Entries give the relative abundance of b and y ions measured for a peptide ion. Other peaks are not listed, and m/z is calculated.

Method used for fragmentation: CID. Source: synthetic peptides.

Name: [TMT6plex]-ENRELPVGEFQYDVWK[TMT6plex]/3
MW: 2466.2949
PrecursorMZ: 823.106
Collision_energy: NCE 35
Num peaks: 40
315.182 5 b3(2+)
331.215 3 y3(2+)
359.213 6 b1
376.276 40 y1
379.703 5 b4(2+)
436.245 2 b5(2+)
473.256 3 b2
484.772 3 b6(2+)
534.290 8 y6(2+)
562.355 73 y2
607.824 3 y7(2+)
627.338 48 b9(2+)
629.357 8 b3
661.423 63 y3
672.345 5 y8(2+)
700.856 27 y9(2+)
750.390 6 y10(2+)
758.399 29 b4
764.901 100 b11(2+)
776.450 44 y4
798.917 32 y11(2+)
846.433 35 b12(2+)
855.459 10 y12(2+)
871.484 15 b5
903.947 98 b13(2+)
919.980 2 y13(2+)
939.514 47 y5
953.481 66 b14(2+)
998.031 6 y14(2+)
1046.521 26 b15(2+)
1055.052 10 y15(2+)
1067.605 16 b7
1124.626 5 b8
1214.641 10 y7
1253.669 10 b9
1343.683 2 y8
1400.705 10 y9
1499.773 2 y10
1528.796 3 b11
1596.826 5 y11

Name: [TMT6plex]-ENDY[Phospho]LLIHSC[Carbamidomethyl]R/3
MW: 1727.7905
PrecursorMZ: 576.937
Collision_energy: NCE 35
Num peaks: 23
175.119 2 y1
280.124 32 y4(2+)
335.150 5 y2
336.666 16 y5(2+)
359.213 4 b1
393.208 10 y6(2+)
422.182 48 y3
449.750 4 y7(2+)
473.256 4 b2
559.241 100 y4
571.265 44 y8(2+)
588.283 22 b3
654.315 21 b8(2+)
672.325 44 y5
685.800 2 y10(2+)
697.831 3 b9(2+)
777.847 5 b10(2+)
785.409 19 y6
831.312 28 b4
898.493 3 y7
944.396 47 b5
1057.480 38 b6
1170.565 16 b7

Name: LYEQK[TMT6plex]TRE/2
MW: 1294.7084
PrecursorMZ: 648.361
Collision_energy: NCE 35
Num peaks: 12
277.155 4 b2
381.737 16 y4(2+)
405.209 10 y3
406.197 2 b3
446.260 69 b5(2+)
510.288 46 y6(2+)
574.835 100 b7(2+)
762.467 9 y4
890.526 13 y5
891.514 18 b5
992.561 13 b6
1019.568 6 y6

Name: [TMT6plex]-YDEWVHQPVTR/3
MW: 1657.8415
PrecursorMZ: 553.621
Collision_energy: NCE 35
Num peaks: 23
175.119 2 y1
236.648 2 y4(2+)
276.167 2 y2
369.206 31 y6(2+)
375.235 1 y3
418.741 4 y7(2+)
472.288 100 y4
508.260 28 b2
511.780 12 y8(2+)
530.258 48 b6(2+)
576.301 8 y9(2+)
594.288 68 b7(2+)
600.346 41 y5
633.815 1 y10(2+)
637.303 20 b3
642.814 2 b8(2+)
692.348 4 b9(2+)
737.405 37 y6
742.872 4 b10(2+)
823.382 27 b4
836.474 3 y7
922.451 53 b5
1059.510 4 b6